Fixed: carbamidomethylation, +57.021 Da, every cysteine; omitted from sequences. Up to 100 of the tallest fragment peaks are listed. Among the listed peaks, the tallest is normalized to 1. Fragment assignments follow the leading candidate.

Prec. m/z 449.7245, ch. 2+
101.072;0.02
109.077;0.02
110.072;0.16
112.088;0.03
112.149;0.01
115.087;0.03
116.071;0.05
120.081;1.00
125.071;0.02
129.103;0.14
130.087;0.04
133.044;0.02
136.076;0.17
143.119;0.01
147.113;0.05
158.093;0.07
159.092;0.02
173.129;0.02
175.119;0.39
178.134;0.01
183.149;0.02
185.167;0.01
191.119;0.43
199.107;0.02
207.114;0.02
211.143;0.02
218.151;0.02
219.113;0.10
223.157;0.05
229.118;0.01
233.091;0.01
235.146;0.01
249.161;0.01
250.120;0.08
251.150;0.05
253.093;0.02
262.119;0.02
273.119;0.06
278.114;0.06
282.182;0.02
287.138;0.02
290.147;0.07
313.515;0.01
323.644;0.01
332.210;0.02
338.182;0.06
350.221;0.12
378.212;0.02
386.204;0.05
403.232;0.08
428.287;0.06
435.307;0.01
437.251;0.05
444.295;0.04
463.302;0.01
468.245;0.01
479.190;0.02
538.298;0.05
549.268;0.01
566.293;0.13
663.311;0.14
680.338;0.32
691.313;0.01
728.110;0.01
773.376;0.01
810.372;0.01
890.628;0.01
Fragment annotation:
imm R-NH3 112.088
imm F 120.081
imm Y 136.076
y1-NH3 158.093
y1 175.119
a2 191.119
b2 219.113
int LD 229.118
int NY-CO 250.120
int FN 262.119
y2-NH3 273.119
int NY 278.114
y2 290.147
y3-NH3 386.204
y3 403.232
b4-NH3 479.190
y4-NH3 549.268
y4 566.293
y5-NH3 663.311
y5 680.338
y6-NH3 810.372
Proposed peptides: {"AFNYLDR": 0.99}
Theoretical neutral mass: 897.4345 Da; Mass error: -0.0 ppm; Share of listed intensity explained: 70%; Backbone bonds with an ion: 5 of 6; Source protein: NADP-dependent malic enzyme (NCU03651, V5IL35); Taxon: Neurospora crassa; Observed mass: 897.434 Da; Residues the ladder does not order: A1-F2

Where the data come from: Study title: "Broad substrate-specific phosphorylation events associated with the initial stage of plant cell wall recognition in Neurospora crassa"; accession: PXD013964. Organism: Neurospora crassa. Sample conditions: strain: FGSC 2489; genotype: wild type; medium: Vogel's salts, pre-grown on 2% sucrose; treatment: cellobiose; dose: 0.5%; time: 2 minute. Protein digestion was performed with trypsin. Measurements were performed with Q Exactive as the instrument.